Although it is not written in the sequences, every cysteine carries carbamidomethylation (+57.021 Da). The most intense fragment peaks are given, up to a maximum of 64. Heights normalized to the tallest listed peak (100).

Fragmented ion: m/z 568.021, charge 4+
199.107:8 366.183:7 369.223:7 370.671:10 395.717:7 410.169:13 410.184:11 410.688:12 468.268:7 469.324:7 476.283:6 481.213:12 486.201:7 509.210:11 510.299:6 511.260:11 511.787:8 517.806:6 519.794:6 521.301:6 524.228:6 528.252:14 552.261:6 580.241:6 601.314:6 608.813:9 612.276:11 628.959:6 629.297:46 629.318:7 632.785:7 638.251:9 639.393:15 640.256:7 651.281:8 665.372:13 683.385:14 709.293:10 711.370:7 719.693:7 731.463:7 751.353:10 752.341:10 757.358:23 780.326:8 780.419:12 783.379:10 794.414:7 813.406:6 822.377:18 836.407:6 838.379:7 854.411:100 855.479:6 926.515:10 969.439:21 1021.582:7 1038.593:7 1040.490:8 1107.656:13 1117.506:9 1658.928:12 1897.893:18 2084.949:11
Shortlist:
1. LAADGGAHAEIFFDPQTHTDR (prob. 90%)
Modified residues: none | Intensity explained: 35% | Bonds covered: 6 of 20 | Protein: Adenine deaminase (CCNA_03284, B8H3Z4) | Residues: 95-115 | Precursor neutral mass: 2268.055 Da
Labelled peaks:
199.107 8 unassigned
366.183 7 unassigned
369.223 7 unassigned
370.671 10 y6-NH3 2+
395.717 7 unassigned
410.169 13 internal FFD
410.184 11 unassigned
410.688 12 unassigned
468.268 7 unassigned
469.324 7 unassigned
476.283 6 unassigned
481.213 12 unassigned
486.201 7 unassigned
509.210 11 unassigned
510.299 6 unassigned
511.260 11 unassigned
511.787 8 unassigned
517.806 6 unassigned
519.794 6 unassigned
521.301 6 unassigned
524.228 6 unassigned
528.252 14 y4
552.261 6 unassigned
580.241 6 unassigned
601.314 6 unassigned
608.813 9 unassigned
612.276 11 y5-NH3
628.959 6 unassigned
629.297 46 y5
629.318 7 unassigned
632.785 7 unassigned
638.251 9 unassigned
639.393 15 unassigned
640.256 7 unassigned
651.281 8 unassigned
665.372 13 unassigned
683.385 14 unassigned
709.293 10 unassigned
711.370 7 unassigned
719.693 7 unassigned
731.463 7 unassigned
751.353 10 unassigned
752.341 10 unassigned
757.358 23 y6
780.326 8 unassigned
780.419 12 unassigned
783.379 10 unassigned
794.414 7 unassigned
813.406 6 unassigned
822.377 18 unassigned
836.407 6 y7-H2O
838.379 7 unassigned
854.411 100 y7
855.479 6 unassigned
926.515 10 unassigned
969.439 21 y8
1021.582 7 unassigned
1038.593 7 unassigned
1040.490 8 unassigned
1107.656 13 unassigned
1117.506 9 unassigned
1658.928 12 unassigned
1897.893 18 unassigned
2084.949 11 y19

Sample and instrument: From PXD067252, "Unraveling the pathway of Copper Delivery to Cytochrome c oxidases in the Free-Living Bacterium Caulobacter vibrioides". The sample material stems from Caulobacter vibrioides NA1000. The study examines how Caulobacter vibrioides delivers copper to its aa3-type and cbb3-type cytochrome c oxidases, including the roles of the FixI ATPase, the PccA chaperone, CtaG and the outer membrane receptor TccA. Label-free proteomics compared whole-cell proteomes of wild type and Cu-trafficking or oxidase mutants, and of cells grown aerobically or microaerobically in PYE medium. Protease for the digest: trypsin. MS instrument: timsTOF Pro.